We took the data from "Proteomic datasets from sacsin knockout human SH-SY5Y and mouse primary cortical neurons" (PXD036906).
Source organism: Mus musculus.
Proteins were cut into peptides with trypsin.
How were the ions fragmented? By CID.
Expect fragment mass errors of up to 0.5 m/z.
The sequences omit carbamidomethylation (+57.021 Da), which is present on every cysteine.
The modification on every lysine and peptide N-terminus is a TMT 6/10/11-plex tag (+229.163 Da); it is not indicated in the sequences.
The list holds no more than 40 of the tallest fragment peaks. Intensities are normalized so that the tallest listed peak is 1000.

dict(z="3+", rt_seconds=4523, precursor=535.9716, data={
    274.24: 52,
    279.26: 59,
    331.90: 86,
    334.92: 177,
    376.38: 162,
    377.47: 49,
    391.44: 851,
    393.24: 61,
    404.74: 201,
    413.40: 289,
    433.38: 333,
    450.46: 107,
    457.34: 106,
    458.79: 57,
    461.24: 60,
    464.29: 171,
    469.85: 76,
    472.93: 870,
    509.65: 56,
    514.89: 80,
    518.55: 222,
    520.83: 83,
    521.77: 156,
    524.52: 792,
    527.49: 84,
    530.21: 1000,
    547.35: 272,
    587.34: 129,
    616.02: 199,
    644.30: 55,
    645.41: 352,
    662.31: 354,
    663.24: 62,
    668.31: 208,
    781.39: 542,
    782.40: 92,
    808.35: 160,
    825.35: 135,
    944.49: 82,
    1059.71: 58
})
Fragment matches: {"y1": 376.38, "y2": 433.38, "y3": 547.35, "y3^2": 274.24, "y4": 662.31, "y4^2": 331.90, "y5": 825.35, "y5^2": 413.40, "y6^2": 469.85, "b2": 457.34, "b4": 668.31, "b4^2": 334.92, "b5": 781.39, "b5^2": 391.44, "b6": 944.49, "b6^2": 472.93, "b7": 1059.71, "b8^2": 587.34, "b9^2": 616.02, "y4-H2O": 644.30, "y5-NH3": 808.35, "y1+i": 377.47, "y4+i": 663.24, "b5+i": 782.40}
Best candidate: LNPNLYDNGK - 0.99
Mods: only the fixed ones
Molecular formula: C66[13C]8H118N16[15N]2O21
Calculated monoisotopic mass: 1604.8928 Da
Explained intensity: 60%
Backbone bonds with an ion: 7 of 9
Protein match: (E3-independent) E2 ubiquitin-conjugating enzyme UBE2O (Ube2o, Q6ZPJ3)
Observed mass: 1604.893 Da